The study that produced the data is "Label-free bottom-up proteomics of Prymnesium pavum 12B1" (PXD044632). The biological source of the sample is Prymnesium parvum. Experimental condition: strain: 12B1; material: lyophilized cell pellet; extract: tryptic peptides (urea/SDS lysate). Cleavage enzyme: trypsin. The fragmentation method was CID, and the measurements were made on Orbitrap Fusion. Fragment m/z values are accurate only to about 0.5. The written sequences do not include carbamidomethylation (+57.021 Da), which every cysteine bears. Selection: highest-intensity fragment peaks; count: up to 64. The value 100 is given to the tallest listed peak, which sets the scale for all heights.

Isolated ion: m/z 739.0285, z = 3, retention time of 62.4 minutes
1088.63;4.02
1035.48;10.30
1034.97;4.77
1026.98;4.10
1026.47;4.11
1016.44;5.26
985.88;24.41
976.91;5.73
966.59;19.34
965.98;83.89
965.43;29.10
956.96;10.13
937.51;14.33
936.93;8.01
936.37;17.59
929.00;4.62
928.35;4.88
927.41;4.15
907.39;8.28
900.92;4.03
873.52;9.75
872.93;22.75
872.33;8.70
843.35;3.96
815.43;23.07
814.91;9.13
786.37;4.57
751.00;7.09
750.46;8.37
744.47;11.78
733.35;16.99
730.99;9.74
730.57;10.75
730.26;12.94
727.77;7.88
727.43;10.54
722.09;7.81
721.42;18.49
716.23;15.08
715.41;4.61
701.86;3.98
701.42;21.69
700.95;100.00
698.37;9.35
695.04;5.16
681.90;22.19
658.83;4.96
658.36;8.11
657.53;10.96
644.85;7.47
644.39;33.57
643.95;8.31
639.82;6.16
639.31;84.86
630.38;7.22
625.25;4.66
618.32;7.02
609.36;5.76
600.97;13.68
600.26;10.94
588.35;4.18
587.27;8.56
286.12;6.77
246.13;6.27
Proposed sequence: DGLGEDEGKDRQEELQAVVK
ID confidence: 0.99
Mods: none
Molecular formula: C91H151N27O37
Monoisotopic mass: 2214.0764 Da
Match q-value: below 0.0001
Protein: Ribosome recycling factor domain-containing protein (AB1Y20_008078, A0AB34IVU5)
Species: Prymnesium parvum
Neutral mass: 2214.064 Da
Residues whose order the peaks leave open: K9-D10, R11-E13, E14-V18
Explained peaks:
1088.63;4.02 ?
1035.48;10.30 b19 2+
1034.97;4.77 ?
1026.98;4.10 ?
1026.47;4.11 ?
1016.44;5.26 b10
985.88;24.41 b18 2+
976.91;5.73 ?
966.59;19.34 ?
965.98;83.89 y17 2+
965.43;29.10 ?
956.96;10.13 ?
937.51;14.33 ?
936.93;8.01 y16 2+
936.37;17.59 ?
929.00;4.62 ?
928.35;4.88 ?
927.41;4.15 ?
907.39;8.28 ?
900.92;4.03 ?
873.52;9.75 ?
872.93;22.75 y15 2+
872.33;8.70 ?
843.35;3.96 ?
815.43;23.07 y14 2+
814.91;9.13 ?
786.37;4.57 y7
751.00;7.09 ?
750.46;8.37 y13 2+
744.47;11.78 ?
733.35;16.99 precursor-H2O 3+
730.99;9.74 ?
730.57;10.75 ?
730.26;12.94 ?
727.77;7.88 ?
727.43;10.54 ?
722.09;7.81 y12 2+
721.42;18.49 ?
716.23;15.08 b7
715.41;4.61 b13 2+
701.86;3.98 ?
701.42;21.69 ?
700.95;100.00 y19 3+
698.37;9.35 b7-H2O
695.04;5.16 ?
681.90;22.19 y18 3+
658.83;4.96 ?
658.36;8.11 ?
657.53;10.96 y6 or b18 3+
644.85;7.47 ?
644.39;33.57 y17 3+
643.95;8.31 ?
639.82;6.16 ?
639.31;84.86 y6-H2O
630.38;7.22 ?
625.25;4.66 ?
618.32;7.02 ?
609.36;5.76 ?
600.97;13.68 ?
600.26;10.94 y10 2+
588.35;4.18 b6 iso1
587.27;8.56 b6
286.12;6.77 b3
246.13;6.27 y2